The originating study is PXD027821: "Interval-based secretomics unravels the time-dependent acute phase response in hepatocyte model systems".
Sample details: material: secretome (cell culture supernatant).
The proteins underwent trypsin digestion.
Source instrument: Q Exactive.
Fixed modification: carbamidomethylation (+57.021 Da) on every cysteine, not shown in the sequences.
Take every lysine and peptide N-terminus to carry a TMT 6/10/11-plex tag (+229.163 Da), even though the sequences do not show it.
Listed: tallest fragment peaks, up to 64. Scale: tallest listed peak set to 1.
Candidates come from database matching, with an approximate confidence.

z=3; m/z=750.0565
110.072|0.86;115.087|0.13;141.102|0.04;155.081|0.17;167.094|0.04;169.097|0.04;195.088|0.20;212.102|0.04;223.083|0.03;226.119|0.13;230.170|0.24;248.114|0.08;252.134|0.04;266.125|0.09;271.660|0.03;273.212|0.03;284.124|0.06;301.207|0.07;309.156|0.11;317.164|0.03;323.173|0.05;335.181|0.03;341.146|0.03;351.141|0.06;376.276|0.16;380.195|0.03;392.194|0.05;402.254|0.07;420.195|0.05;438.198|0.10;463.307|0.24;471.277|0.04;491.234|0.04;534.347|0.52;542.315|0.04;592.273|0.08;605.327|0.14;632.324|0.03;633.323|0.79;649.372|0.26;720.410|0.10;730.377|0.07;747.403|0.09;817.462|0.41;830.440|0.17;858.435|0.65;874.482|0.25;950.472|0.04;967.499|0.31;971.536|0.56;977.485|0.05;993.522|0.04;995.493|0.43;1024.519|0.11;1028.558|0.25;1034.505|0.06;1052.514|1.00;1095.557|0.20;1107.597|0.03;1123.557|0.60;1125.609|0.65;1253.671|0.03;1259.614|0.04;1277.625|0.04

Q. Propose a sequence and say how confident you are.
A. ATCAPQHGAPGPGPADASK
How sure: 99%
Competing matches: n/a

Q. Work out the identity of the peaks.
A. 110.072 imm(H) | 141.102 int(AP-CO) | 155.081 int(PG) | 167.094 int(HG-CO) | 169.097 int(AP) | 195.088 int(HG) | 212.102 int(GPG) | 226.119 int(PQ) | 230.170 intact tag | 252.134 int(PGP) | 266.125 int(QH) | 273.212 a1 | 284.124 int(PAD) | 301.207 b1 | 309.156 int(PGPG) | 323.173 int(APGP) | 341.146 int(GPAD) | 376.276 y1 | 402.254 b2 | 438.198 int(PGPAD) | 463.307 y2 | 491.234 int(PQHGA) | 534.347 y3 | 605.327 a4 | 633.323 b4 | 649.372 y4 | 720.410 y5 | 730.377 b5 | 817.462 y6 | 830.440 a6 | 858.435 b6 | 874.482 y7 | 967.499 a7 | 971.536 y8 | 977.485 b7-H2O | 995.493 b7 | 1024.519 a8 | 1028.558 y9 | 1034.505 b8-H2O | 1052.514 b8 | 1095.557 a9 | 1107.597 y10-H2O | 1123.557 b9 | 1125.609 y10 | 1253.671 y12 | 1259.614 b11-H2O | 1277.625 b11

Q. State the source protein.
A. Filamin-A (FLNA, P21333), residues 2541 to 2559.

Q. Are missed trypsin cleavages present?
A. None were missed.

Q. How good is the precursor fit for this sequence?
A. The calculated m/z comes out at 750.0563, for an error of +0.2 ppm.